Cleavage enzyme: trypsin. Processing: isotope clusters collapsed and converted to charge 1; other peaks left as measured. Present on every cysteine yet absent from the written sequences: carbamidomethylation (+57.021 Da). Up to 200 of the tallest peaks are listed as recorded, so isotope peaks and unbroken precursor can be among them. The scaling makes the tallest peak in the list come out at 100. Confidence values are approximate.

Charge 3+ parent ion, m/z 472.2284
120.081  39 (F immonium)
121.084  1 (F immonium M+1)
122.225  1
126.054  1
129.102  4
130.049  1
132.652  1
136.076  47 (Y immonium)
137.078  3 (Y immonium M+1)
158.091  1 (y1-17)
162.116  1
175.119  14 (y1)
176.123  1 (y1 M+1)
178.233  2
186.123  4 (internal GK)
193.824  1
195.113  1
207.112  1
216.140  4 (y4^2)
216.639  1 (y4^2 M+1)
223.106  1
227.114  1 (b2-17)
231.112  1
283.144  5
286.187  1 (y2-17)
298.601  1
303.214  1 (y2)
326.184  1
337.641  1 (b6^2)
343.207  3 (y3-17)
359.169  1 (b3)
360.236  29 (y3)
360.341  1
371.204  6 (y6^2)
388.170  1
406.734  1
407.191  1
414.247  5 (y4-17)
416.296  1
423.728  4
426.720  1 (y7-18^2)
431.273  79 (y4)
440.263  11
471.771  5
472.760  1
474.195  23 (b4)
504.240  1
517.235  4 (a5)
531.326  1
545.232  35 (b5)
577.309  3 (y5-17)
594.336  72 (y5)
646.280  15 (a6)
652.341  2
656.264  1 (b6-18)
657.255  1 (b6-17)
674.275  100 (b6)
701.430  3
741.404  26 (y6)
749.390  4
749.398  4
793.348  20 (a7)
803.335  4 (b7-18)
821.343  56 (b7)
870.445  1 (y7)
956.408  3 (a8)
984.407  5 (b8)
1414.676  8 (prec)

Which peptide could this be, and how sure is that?
SRDDAEFYAGKR (confidence 99%)

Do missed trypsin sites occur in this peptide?
Cleavage was missed after R2 and K11, for a total of 2.

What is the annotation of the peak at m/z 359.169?
Ion: b3. m/z: 359.169. Corresponds to the first 3 residues (SRD), charge 1+.

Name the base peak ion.
The peak at m/z 674.275 is b6: the first 6 residues (SRDDAE), charge 1+.